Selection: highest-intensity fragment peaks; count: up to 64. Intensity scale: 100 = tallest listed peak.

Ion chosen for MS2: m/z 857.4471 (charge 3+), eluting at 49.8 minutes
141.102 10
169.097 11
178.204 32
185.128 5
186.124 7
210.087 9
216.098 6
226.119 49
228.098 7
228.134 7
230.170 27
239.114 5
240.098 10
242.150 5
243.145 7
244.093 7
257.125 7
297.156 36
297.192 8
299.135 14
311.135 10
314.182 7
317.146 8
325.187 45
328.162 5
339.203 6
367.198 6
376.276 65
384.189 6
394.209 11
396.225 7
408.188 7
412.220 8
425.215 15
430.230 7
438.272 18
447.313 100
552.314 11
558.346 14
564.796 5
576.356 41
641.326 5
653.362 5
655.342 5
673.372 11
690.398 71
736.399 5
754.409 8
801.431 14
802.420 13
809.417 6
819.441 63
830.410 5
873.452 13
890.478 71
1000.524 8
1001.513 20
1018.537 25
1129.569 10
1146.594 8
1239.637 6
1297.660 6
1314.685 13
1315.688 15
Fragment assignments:
| m/z | ion |
|---|---|
| 141.102 | internal AP-CO |
| 169.097 | internal AP |
| 216.098 | internal NT |
| 226.119 | internal PQ |
| 228.134 | internal QV |
| 230.170 | tag ion |
| 244.093 | internal EN |
| 257.125 | internal QQ |
| 297.156 | internal APQ |
| 317.146 | internal GSTA |
| 325.187 | internal PQV |
| 328.162 | internal AQQ |
| 376.276 | y1 |
| 384.189 | internal SPAQ |
| 396.225 | internal APQV |
| 412.220 | b5-H2O |
| 425.215 | internal PAQQ |
| 430.230 | b5 |
| 438.272 | internal PQVL |
| 447.313 | y2 |
| 552.314 | internal PQVLN |
| 558.346 | y3-H2O |
| 564.796 | y8-H2O++ |
| 576.356 | y3 |
| 653.362 | internal PQVLNT |
| 655.342 | b7 |
| 673.372 | y4-NH3 |
| 690.398 | y4 |
| 736.399 | b8-H2O |
| 754.409 | b8 |
| 801.431 | y5-H2O |
| 802.420 | y5-NH3 |
| 819.441 | y5 |
| 873.452 | y6-NH3 |
| 890.478 | y6 |
| 1000.524 | y7-H2O |
| 1001.513 | y7-NH3 |
| 1018.537 | y7 |
| 1129.569 | y8-NH3 |
| 1146.594 | y8 |
| 1297.660 | y10-NH3 |
| 1314.685 | y10 |
| 1315.688 | y10 13C |
Peptide candidates:
- LGSTAPQVLNTSSPAQQAENEAK(tmt) (confidence 99%)
PTMs: a TMT 6/10/11-plex tag on K23
Chemical formula: C105[13C]4H181N30[15N]O40
Calculated monoisotopic mass: 2569.3187 Da
Error: +0.3 ppm
Explained intensity: 84%
Bond coverage: 12 of 22
Taxon: Mus musculus
Precursor neutral mass: 2569.319 Da

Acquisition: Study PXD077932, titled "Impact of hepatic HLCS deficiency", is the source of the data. organism=Mus musculus. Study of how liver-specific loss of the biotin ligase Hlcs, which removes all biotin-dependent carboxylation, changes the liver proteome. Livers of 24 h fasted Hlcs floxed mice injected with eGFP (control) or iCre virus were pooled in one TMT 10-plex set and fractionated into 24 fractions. The sample: run type: fraction series; material: liver; genotype: Hlcs floxed; time: 24 h fasted; tmt mix: eGFP-injected control and iCre-injected Hlcs liver knockout; fraction: 23. Enzyme used for proteolysis: trypsin. Fragment spectra were generated by HCD and measured on Orbitrap Fusion Lumos.